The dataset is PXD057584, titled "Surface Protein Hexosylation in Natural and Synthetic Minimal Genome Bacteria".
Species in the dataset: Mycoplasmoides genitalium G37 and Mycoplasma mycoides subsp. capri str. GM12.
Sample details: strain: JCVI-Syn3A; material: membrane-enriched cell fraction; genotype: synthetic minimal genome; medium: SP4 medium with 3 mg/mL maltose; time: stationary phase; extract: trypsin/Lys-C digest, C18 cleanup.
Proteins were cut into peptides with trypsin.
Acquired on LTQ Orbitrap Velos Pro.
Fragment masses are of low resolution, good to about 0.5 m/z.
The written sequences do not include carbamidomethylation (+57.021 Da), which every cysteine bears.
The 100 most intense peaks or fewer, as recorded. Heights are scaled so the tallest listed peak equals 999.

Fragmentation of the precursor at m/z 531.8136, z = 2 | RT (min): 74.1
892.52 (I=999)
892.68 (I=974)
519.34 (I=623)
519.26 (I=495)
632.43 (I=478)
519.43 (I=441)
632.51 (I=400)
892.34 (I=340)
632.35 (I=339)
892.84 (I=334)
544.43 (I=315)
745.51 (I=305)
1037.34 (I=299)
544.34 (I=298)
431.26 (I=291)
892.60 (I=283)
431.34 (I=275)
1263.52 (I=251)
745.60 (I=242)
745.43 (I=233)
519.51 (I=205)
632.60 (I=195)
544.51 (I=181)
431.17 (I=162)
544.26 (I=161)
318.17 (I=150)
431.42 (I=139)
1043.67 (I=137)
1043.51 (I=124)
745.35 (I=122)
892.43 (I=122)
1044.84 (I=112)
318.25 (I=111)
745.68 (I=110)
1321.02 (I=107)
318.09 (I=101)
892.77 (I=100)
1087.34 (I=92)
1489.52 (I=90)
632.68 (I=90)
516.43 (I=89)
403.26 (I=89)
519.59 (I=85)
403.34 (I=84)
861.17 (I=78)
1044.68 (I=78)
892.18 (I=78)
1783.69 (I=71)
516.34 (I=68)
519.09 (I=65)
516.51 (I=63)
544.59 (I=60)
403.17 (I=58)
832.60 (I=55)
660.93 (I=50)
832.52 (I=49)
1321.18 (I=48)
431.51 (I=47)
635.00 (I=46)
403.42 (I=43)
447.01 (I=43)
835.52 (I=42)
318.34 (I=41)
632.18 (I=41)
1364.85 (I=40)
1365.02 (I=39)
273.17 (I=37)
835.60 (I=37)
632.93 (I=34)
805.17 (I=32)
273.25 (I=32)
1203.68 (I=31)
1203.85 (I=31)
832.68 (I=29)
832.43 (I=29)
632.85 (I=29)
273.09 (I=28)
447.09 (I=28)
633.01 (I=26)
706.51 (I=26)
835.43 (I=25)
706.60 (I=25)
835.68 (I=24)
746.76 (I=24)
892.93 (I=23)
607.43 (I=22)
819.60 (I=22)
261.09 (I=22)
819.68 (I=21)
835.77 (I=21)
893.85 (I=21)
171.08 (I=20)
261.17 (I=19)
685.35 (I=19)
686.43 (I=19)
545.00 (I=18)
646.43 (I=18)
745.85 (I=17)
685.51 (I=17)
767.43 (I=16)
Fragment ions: y(5) 519.34; y(6) 632.43; y(7) 745.51; y(8) 892.52; y(8)^2+ 447.01; b(2) 171.08; b(3) 318.17; b(4) 431.26; b(5) 544.43; a(4) 403.26; a(5) 516.43
Best hit: GIFILPSTSK
Estimated probability: 0.90
Next best: n/a
Mods: none; Precursor mass error: +0.5 ppm; Share of listed intensity explained: 26%; Backbone bonds with an ion: 4 of 9; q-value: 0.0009; Neutral mass: 1061.613 Da; Order taken from the database: G1-I2, P6-K10